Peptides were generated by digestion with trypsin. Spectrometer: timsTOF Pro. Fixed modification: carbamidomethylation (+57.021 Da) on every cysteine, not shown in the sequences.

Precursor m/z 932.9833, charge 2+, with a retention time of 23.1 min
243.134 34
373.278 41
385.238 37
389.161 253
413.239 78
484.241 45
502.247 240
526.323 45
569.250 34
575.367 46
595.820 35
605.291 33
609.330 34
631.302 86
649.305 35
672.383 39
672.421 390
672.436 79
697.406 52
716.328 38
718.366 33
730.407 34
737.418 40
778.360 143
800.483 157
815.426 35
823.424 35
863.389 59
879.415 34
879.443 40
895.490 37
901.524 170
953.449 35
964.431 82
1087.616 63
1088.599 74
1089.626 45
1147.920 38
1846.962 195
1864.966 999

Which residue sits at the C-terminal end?
Lysine, i.e. K.

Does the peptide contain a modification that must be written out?
Modifications to report: none.

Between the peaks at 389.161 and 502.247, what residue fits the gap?
Delta = 113.086; match: leucine or isoleucine (L/I) (residue mass 113.084).

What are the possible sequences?
TTGELFEWTQPTTILK
Confidence: 99%

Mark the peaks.
373.278 [y3+]; 389.161 [b4+]; 413.239 [internal-PTTI]; 484.241 [b5-H2O+]; 502.247 [b5+]; 526.323 [internal-PTTIL]; 575.367 [y5+]; 631.302 [b6-H2O+]; 649.305 [b6+]; 672.436 [y6+]; 730.407 [y12-NH3++]; 778.360 [b7+]; 800.483 [y7+]; 823.424 [y14-NH3++]; 901.524 [y8+]; 964.431 [b8+]; 1087.616 [y9+]; 1864.966 [precursor+]

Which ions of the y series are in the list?
y3, y5, y6, y7, y8 and y9.